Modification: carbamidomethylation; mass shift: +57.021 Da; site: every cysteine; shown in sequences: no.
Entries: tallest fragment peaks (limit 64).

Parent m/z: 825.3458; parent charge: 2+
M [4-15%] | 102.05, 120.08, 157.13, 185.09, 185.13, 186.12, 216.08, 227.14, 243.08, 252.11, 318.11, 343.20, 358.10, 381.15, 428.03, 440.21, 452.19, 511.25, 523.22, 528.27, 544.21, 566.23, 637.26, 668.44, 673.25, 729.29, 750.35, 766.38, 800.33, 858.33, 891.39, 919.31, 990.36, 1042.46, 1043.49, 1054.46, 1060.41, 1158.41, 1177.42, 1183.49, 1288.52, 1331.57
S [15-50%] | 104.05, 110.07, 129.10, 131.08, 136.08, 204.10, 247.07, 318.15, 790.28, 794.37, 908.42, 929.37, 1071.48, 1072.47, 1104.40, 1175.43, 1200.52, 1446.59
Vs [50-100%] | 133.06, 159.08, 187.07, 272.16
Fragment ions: 133.06 is y1 +N; 204.10 is y2 +A; 159.08 is b2 +SA; 272.16 is b3 +I; 343.20 is b4 +A; 528.27 is b6 +NA; 794.37 is b8 +EH; 908.42 is b9 +N; 1071.48 is b10 +Y; 1200.52 is b11 +E; 1331.57 is b12 +M; 1446.59 is b13 +D; 187.07 is y2-NH3; 1104.40 is y9-H2O; 1175.43 is y10-H2O; 440.21 is b5-NH3; 511.25 is b6-NH3; 891.39 is b9-NH3; 1054.46 is b10-NH3; 1183.49 is b11-NH3; 131.08 is a2; 766.38 is a8; 1043.49 is a10; 157.13 is internal AI-CO; 185.13 is internal AI; 247.07 is internal MD; 252.11 is internal HN; 318.11 is internal MDA; 381.15 is internal EHN; 452.19 is internal NAEH; 544.21 is internal EHNY; 102.05 is E immonium; 104.05 is M immonium; 110.07 is H immonium; 136.08 is Y immonium
ID: SAIANAEHNYEMDAN (high)
Elemental formula: C67H100N20O27S
Calculated monoisotopic mass: 1648.6787 Da
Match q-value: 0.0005
Source protein: Large ribosomal subunit protein uL22 (rplV, P42060)
Protein positions: 53-67
Protein's organism: Bacillus subtilis
Precursor neutral mass: 1648.677 Da
Peptide ends: one end was not made by the enzyme
Order not fixed by the main ion series: S1-A2, N5-A6, E7-H8

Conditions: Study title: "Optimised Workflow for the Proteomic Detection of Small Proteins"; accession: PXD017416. Sample from Bacillus subtilis subsp. subtilis str. 168. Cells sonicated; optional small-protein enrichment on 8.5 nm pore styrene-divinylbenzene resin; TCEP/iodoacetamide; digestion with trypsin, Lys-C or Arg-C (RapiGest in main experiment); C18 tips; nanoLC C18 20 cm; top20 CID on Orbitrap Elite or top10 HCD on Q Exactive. Experimental condition: strain: 168 trp+; material: cells (intracellular proteins); extract: Lys-C digest; method: Q Exactive, HCD. Digested with trypsin. Fragmentation | HCD.